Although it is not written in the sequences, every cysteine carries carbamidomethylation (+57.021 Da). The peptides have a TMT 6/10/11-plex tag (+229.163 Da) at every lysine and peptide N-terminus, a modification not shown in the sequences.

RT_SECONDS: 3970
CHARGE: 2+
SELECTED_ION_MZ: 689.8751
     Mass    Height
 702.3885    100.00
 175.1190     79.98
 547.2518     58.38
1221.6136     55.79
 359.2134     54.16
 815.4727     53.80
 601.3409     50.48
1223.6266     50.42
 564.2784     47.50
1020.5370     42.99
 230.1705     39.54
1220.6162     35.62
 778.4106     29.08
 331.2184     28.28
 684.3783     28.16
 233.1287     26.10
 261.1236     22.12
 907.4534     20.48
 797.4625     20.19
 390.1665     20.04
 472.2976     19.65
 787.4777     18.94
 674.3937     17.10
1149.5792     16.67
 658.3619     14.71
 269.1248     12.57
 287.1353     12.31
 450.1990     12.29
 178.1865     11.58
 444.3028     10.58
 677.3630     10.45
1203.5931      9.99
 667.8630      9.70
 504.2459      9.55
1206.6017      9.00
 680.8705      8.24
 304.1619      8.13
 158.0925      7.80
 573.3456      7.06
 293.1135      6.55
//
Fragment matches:
175.1190: y1
304.1619: y2
564.2784: y4
677.3630: y5
778.4106: y6
907.4534: y7
1020.5370: y8
359.2134: b1
472.2976: b2
601.3409: b3
702.3885: b4
815.4727: b5
158.0925: y1-NH3
287.1353: y2-NH3
450.1990: y3-NH3
547.2518: y4-NH3
684.3783: b4-H2O
797.4625: b5-H2O
331.2184: a1
444.3028: a2
573.3456: a3
674.3937: a4
787.4777: a5
680.8705: parent-H2O 2+
233.1287: internal-PY-CO
261.1236: internal-PY
293.1135: internal-YE
390.1665: internal-PYE
230.1705: intact tag
Hits: {"EIETIPYER": "99%"}
PTMs: only the fixed ones
Elemental formula: C59[13C]4H100N13[15N]O20
Monoisotopic mass: 1377.7343 Da
Explained intensity: 79%
Backbone bonds with an ion: 7 of 8
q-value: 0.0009
Species: Homo sapiens
Neutral mass: 1377.736 Da
Residues whose order the peaks leave open: P6-Y7

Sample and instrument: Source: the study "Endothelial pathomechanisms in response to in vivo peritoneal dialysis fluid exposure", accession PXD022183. The biological source of the sample is Homo sapiens. Proteins were cut into peptides with trypsin. Which instrument and fragmentation? Q Exactive and HCD.